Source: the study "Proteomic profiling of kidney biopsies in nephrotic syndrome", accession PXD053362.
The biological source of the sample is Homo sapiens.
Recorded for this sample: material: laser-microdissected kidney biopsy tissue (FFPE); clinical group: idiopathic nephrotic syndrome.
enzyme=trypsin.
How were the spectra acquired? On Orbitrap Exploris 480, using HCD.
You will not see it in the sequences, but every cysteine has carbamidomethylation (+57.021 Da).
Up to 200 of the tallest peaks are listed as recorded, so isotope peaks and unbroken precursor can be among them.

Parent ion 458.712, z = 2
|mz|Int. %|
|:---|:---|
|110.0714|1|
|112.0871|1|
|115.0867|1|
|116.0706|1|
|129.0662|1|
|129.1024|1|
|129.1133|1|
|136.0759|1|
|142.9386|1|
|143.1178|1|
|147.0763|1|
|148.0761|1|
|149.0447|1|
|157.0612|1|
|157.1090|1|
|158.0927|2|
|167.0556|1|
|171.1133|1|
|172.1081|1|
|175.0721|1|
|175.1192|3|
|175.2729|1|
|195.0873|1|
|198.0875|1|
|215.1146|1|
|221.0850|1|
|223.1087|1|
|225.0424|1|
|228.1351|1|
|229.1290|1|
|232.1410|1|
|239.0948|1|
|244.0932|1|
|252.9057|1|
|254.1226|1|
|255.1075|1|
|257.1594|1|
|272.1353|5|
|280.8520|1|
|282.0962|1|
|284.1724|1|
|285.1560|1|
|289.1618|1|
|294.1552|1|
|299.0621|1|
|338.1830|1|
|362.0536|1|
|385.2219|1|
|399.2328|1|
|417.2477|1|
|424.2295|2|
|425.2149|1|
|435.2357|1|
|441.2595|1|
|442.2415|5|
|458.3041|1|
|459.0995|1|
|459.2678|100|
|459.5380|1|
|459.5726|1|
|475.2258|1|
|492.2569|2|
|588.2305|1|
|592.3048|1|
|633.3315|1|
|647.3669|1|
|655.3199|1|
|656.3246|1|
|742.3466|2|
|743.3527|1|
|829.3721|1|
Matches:
- SSSYGPYR, probability 0.99
Mods: none | Elemental formula: C40H57N11O14 | Theoretical neutral mass: 915.4086 Da | Matched intensity: 11% | Cleavages seen: 6 of 7 | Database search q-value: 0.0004 | Organism: Homo sapiens | Measured neutral mass: 915.409 Da | Specificity: one end was not made by the enzyme | Order not fixed by the main ion series: none
Ions assigned: 175.1192 is y1, 158.0927 is y1-NH3, 492.2569 is y4, 742.3466 is y6, 147.0763 is a2, 655.3199 is y5, 435.2357 is y3, 338.1830 is y2, 112.0871 is imm R-NH3, 136.0759 is imm Y, 175.0721 is b2, 244.0932 is b3-H2O, 743.3527 is y6 iso1, 157.1090 is y1-H2O, 157.0612 is b2-H2O, 656.3246 is y5 iso1, 129.1133 is imm R, 475.2258 is y4-NH3